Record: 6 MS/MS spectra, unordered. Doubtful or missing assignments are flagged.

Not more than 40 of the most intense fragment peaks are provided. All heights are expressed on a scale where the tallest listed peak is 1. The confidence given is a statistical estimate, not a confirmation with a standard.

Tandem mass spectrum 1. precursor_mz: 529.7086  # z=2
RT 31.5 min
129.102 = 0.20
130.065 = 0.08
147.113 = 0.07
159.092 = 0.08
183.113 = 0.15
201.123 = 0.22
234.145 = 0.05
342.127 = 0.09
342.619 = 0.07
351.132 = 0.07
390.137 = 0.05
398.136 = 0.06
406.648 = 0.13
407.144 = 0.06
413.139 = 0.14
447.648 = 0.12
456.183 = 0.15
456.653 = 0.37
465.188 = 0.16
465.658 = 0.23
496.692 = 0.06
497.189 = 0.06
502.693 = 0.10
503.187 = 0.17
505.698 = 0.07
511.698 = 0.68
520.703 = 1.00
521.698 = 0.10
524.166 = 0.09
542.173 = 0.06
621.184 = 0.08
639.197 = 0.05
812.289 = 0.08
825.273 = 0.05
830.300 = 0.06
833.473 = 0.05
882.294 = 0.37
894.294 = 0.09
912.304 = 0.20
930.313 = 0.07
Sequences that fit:
* EVEENWSK + a calcium ion in place of two protons (+37.947 Da) (site open) 90%
Observed mass: 1057.403 Da
Fragment ions:
mz,ion
129.102,y1-H2O
147.113,y1
159.092,imm W
201.123,a2
234.145,y2
342.127,y5-H2O 2+
342.619,y5-NH3 2+
351.132,y5 2+
406.648,y6-H2O 2+
407.144,y6-NH3 2+
456.183,y7-H2O 2+
465.188,y7 2+
520.703,p-H2O 2+
621.184,b5-H2O
639.197,b5
812.289,y6-H2O
825.273,b6
830.300,y6
894.294,b7-H2O
912.304,b7

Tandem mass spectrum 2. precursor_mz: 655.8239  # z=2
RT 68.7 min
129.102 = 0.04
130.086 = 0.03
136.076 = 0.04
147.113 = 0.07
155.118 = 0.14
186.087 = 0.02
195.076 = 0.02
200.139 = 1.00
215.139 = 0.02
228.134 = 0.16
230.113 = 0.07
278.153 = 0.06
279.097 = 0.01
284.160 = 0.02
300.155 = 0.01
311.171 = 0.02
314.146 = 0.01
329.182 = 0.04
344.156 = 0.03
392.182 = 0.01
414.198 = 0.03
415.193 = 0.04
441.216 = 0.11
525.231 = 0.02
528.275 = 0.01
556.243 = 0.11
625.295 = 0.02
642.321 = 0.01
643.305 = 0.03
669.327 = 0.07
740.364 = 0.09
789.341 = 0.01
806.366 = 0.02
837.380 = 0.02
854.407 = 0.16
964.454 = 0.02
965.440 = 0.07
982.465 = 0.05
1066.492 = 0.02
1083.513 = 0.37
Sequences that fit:
* (cam)-GITQNALDYMK 50%
Observed mass: 1309.633 Da
Fragment ions:
mz,ion
129.102,y1-H2O
130.086,y1-NH3
136.076,imm Y
147.113,y1
186.087,int. NA
200.139,a2
215.139,int. IT
228.134,b2
230.113,int. TQ
278.153,y2
279.097,int. DY
300.155,int. ALD
311.171,b3-H2O
314.146,int. QNA
329.182,b3
344.156,int. TQN
392.182,int. LDY
414.198,int. NALD
415.193,int. TQNA
441.216,y3
556.243,y4
625.295,b6-NH3
642.321,b6
669.327,y5
740.364,y6
837.380,y7-NH3
854.407,y7
964.454,y8-H2O
965.440,y8-NH3
982.465,y8
1066.492,y9-NH3
1083.513,y9

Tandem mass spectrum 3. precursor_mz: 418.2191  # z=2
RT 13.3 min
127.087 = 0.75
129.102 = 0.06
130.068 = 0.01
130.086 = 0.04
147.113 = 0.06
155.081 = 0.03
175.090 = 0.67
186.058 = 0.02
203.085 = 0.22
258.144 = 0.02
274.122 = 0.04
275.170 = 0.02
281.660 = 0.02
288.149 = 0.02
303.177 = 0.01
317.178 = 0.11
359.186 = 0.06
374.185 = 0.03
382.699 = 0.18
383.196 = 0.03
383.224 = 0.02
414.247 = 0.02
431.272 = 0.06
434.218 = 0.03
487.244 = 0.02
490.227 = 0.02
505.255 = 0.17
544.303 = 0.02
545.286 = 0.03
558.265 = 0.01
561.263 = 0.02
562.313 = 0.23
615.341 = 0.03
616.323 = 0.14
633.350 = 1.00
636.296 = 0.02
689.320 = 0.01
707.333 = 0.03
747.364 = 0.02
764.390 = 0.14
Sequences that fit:
* AMAMRQK 99%
Modified residues: none
Elemental formula: C33H62N12O9S2
Share of listed intensity explained: 73%
Observed mass: 834.424 Da
Residues whose order the peaks leave open: none
Fragment ions:
mz,ion
129.102,y1-H2O
130.086,y1-NH3
147.113,y1
175.090,a2
203.085,b2
258.144,y2-NH3
274.122,b3
275.170,y2
281.660,y4 2+
288.149,int. MR
317.178,y5 2+
359.186,int. AMR
374.185,y6-NH3 2+
382.699,y6 2+
414.247,y3-NH3
431.272,y3
487.244,int. AMRQ
490.227,int. MAMR
544.303,y4-H2O
545.286,y4-NH3
561.263,b5
562.313,y4
616.323,y5-NH3
633.350,y5
689.320,b6
747.364,y6-NH3
764.390,y6

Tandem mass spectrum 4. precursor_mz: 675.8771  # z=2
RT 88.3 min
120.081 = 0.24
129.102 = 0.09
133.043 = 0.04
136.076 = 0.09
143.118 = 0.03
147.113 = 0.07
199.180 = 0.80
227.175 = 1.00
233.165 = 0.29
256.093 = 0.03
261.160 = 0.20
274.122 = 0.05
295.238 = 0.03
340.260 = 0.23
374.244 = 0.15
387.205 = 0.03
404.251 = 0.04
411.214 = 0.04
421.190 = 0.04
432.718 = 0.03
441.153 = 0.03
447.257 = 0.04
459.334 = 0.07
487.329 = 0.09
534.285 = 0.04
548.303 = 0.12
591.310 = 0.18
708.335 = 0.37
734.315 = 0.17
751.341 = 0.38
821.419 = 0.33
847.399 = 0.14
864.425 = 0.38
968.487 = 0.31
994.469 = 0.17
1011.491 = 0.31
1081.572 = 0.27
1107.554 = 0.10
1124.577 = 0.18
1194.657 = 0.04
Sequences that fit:
* LLLFIC(cam)GSK(carb)EK 90%
Modified residues: carbamidomethylation on C6 and carbamylation on K9
Elemental formula: C61H103N15O17S
Share of listed intensity explained: 76%
Observed mass: 1349.740 Da
Residues whose order the peaks leave open: K9-E10
Fragment ions:
mz,ion
120.081,imm F
129.102,y1-H2O
133.043,imm C(cam)
147.113,y1
199.180,a2
227.175,b2
233.165,int. LF-CO
261.160,int. LF
274.122,int. IC(cam)
340.260,b3
374.244,int. LLF
421.190,int. FIC(cam)
432.718,y7 2+
447.257,y3
459.334,a4
487.329,b4
534.285,y4
591.310,y5
734.315,y6-NH3
751.341,y6
847.399,y7-NH3
864.425,y7
994.469,y8-NH3
1011.491,y8
1107.554,y9-NH3
1124.577,y9

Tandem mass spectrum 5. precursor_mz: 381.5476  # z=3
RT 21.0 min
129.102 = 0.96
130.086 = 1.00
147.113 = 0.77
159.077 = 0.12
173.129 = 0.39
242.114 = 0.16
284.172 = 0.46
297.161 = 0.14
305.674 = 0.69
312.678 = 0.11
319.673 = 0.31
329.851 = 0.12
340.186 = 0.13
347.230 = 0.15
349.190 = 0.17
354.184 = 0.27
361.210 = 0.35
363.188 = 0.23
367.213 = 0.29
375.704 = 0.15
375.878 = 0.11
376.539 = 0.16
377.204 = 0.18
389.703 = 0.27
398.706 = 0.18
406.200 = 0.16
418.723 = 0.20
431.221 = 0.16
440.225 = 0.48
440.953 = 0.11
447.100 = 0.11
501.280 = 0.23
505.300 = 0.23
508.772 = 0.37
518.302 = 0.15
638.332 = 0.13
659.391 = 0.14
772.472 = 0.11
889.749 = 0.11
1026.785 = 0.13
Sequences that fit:
* (carb)-SIRTHSATVK 50%
Observed mass: 1141.621 Da
Fragment ions:
mz,ion
129.102,y1-H2O
130.086,y1-NH3
147.113,y1
159.077,int. SA
312.678,y6-H2O 2+
319.673,b5 2+
347.230,y3
354.184,b6-H2O 2+
363.188,b6 2+
389.703,b7-H2O 2+
398.706,b7 2+
440.225,b8-H2O 2+
501.280,b4
505.300,y5
638.332,b5

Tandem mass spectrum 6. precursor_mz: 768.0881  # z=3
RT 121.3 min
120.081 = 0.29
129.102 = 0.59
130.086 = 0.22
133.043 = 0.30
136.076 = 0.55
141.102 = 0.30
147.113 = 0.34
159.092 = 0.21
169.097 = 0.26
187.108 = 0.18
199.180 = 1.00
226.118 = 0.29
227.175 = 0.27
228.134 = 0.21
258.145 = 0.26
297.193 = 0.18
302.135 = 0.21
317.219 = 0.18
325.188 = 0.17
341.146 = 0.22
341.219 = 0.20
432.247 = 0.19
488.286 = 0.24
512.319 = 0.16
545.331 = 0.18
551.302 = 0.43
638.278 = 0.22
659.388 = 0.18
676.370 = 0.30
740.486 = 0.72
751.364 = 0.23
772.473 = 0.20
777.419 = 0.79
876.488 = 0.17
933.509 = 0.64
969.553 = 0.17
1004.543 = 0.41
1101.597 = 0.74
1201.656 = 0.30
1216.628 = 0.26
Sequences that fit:
* (carb)-KLNLFIGASVDPAGVTMIDAVK 50%
* K(carb)LNLFIGASVDPAGVTMIDAVK 5%
Observed mass: 2301.242 Da
Fragment ions (best match):
mz,ion
120.081,imm F
129.102,y1-H2O
130.086,y1-NH3
141.102,int. PA-CO
147.113,y1
169.097,int. PA
187.108,int. SV
226.118,int. PAG
228.134,int. LN
258.145,int. ASV
302.135,int. SVD
317.219,y3
325.188,int. PAGV
341.146,int. DPAG
341.219,int. LNL
432.247,y4
488.286,int. LNLF
512.319,b4
545.331,y5
551.302,y11 2+
659.388,b5
676.370,y6
772.473,b6
777.419,y7
876.488,y8
933.509,y9
969.553,b9-H2O
1004.543,y10
1101.597,y11
1201.656,b11
1216.628,y12

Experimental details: Protein digestion was performed with trypsin. Acquisition: HCD on Orbitrap Exploris 480.